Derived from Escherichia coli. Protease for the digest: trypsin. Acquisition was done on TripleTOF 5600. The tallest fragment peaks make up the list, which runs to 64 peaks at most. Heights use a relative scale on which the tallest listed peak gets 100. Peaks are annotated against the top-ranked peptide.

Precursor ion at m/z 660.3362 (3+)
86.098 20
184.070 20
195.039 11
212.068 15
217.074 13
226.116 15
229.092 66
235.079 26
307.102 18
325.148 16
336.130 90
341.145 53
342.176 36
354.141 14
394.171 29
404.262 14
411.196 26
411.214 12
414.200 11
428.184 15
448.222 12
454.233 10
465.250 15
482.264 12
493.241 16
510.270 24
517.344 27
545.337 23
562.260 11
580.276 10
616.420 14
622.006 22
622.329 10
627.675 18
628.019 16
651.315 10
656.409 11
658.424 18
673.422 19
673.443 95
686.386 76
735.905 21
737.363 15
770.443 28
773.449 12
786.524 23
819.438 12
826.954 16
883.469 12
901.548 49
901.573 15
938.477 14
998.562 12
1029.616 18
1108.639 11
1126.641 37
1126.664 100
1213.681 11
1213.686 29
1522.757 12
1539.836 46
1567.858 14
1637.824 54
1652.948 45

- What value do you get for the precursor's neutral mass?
  1977.987 Da, found by subtracting 1.00728 from the m/z and multiplying the difference by 3.

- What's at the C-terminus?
  Lysine, symbol K.

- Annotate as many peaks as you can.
  86.098  immonium L/I
212.068  b2-NH3
229.092  b2
325.148  b3-NH3
341.145  internal-PQD
342.176  b3
404.262  y3
411.196  b4-H3PO4
414.200  internal-QDIG
454.233  internal-PQDI
510.270  b5-H3PO4
517.344  y4
616.420  y5
627.675  precursor-H3PO4+++
656.409  y6-NH3
673.443  y6
686.386  y13++
735.905  y14++
770.443  y15-H3PO4++
786.524  y7
826.954  y16-H3PO4++
901.548  y8
1029.616  y9
1108.639  y10-H2O
1126.664  y10
1213.686  y11
1539.836  y15-H3PO4
1637.824  y15
1652.948  y16-H3PO4

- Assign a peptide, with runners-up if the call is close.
  1) NNLS[+79.9663]VSASPQDIGVLTRK 0.98

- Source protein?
  Adenylate cyclase (cyaA, Q8XAP1), residues 404 to 421.

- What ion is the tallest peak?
  m/z 1126.664 is due to y10, that is, the last 10 residues (PQDIGVLTRK), charge 1+.